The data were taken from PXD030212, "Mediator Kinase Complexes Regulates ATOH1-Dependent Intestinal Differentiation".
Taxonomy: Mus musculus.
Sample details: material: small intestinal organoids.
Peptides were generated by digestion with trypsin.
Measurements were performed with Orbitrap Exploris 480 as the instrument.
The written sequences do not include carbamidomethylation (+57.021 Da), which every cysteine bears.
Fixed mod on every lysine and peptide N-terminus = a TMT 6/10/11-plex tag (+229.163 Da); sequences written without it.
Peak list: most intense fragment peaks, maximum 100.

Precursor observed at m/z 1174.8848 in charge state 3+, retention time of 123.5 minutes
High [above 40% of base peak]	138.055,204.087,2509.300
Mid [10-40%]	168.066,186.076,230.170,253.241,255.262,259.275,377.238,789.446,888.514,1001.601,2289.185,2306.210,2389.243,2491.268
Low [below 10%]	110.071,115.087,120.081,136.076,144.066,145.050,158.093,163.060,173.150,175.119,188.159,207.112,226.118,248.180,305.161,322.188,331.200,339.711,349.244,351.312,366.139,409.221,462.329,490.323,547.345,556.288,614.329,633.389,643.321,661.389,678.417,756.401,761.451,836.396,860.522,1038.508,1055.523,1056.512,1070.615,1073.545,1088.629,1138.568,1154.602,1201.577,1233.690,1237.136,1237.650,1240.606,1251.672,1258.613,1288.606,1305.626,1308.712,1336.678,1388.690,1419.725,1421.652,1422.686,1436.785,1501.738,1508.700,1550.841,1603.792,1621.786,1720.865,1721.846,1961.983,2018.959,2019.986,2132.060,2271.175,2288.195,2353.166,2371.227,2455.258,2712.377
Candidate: FLGNQVLSYGQN[Glycan:HexNAc2Hex5]LSFSFR
Match confidence: highly likely, 90%
Elemental formula: C150[13C]4H237N28[15N]O64
Theoretical neutral mass: 3521.6287 Da
Precursor error: +1.1 ppm
Explained intensity: 70%
Backbone bonds with an ion: 17 of 17
Source protein: Laminin subunit gamma-1 (Lamc1, P02468)
Protein positions: 563-580
Stretches of unproven order: none
Annotation: 120.081 immonium F, 136.076 immonium Y, 138.055 HexNAc fragment, 144.066 HexNAc fragment, 158.093 y1-NH3+, 168.066 HexNAc-2H2O, 175.119 y1+, 186.076 HexNAc-H2O, 204.087 HexNAc, 230.170 whole tag, 305.161 y2-NH3+, 322.188 y2+, 349.244 a1+, 366.139 HexHexNAc, 377.238 b1+, 409.221 y3+, 462.329 a2+, 490.323 b2+, 547.345 b3+, 556.288 y4+, 633.389 a4+, 643.321 y5+, 661.389 b4+, 756.401 y6+, 761.451 a5+, 789.446 b5+, 860.522 a6+, 888.514 b6+, 1001.601 b7+, 1038.508 y9-NH3+, 1055.523 y9+, 1070.615 b8-H2O+, 1088.629 b8+, 1201.577 y10-NH3+, 1233.690 b9-H2O+, 1288.606 y11-NH3+, 1305.626 y11+, 1308.712 b10+, 1436.785 b11+, 2306.210 Y0+, 2509.300 Y1+, 2712.377 Y2+